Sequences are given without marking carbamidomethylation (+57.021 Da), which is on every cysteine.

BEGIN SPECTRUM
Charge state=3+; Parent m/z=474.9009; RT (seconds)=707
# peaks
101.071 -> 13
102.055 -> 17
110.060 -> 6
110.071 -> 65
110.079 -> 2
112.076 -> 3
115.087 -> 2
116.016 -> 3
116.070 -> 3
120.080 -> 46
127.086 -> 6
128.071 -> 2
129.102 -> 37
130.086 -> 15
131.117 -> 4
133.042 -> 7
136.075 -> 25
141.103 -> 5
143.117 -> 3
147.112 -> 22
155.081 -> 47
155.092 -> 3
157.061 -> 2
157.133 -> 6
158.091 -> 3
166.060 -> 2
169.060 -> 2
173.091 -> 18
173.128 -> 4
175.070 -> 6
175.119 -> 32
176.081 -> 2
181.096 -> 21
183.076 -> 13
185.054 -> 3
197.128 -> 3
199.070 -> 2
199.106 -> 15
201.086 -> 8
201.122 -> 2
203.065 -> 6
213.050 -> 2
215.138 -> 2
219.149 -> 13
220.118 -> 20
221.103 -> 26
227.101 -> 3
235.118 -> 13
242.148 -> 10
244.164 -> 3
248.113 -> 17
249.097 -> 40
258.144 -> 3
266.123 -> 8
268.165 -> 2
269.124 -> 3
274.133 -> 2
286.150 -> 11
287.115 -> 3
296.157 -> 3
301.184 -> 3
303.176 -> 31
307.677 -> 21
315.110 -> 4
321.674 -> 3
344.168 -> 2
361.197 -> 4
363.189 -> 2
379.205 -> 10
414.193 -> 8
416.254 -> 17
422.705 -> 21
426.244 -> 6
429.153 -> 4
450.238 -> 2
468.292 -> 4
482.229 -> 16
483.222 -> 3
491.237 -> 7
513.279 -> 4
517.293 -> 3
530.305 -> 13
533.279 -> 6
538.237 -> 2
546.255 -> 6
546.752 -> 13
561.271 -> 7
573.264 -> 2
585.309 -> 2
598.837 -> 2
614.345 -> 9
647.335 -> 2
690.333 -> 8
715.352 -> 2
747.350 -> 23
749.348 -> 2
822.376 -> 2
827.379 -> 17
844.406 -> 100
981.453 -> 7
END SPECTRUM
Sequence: EALQHPGCNIQR (99%)
Formula: C58H95N21O19S; Calculated monoisotopic mass: 1421.6834 Da; Precursor error: -1.8 ppm; Matched intensity: 53%; Cleavages seen: 10 of 11; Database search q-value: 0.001; Specificity: one end was not made by the enzyme; Stretches of unproven order: L3-Q4
Explained peaks: {"imm. Q": 101.07, "a1": 102.06, "imm. H": 110.07, "PG-CO internal": 127.09, "imm. C(cam)": 133.04, "PG internal": 155.08, "y1-NH3": 158.09, "a2": 173.09, "y1": 175.12, "b2-H2O": 183.08, "b2": 201.09, "HP internal": 235.12, "LQ internal": 242.15, "QH internal": 266.12, "y2-NH3": 286.15, "b3-H2O": 296.16, "y2": 303.18, "PGC internal": 315.11, "LQH internal": 379.21, "y7-NH3++": 414.19, "y3": 416.25, "y7++": 422.71, "PGCN internal": 429.15, "y8++": 491.24, "y4-NH3": 513.28, "y4": 530.31, "y9-NH3++": 546.75, "b5-H2O": 561.27, "y11++": 647.34, "y5": 690.33, "b7-H2O": 715.35, "y6": 747.35, "y7-NH3": 827.38, "y7": 844.41, "y8": 981.45}

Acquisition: Sampled organism(s): Mus musculus. The protease here was trypsin. Fragment spectra were generated by HCD and measured on Q Exactive HF.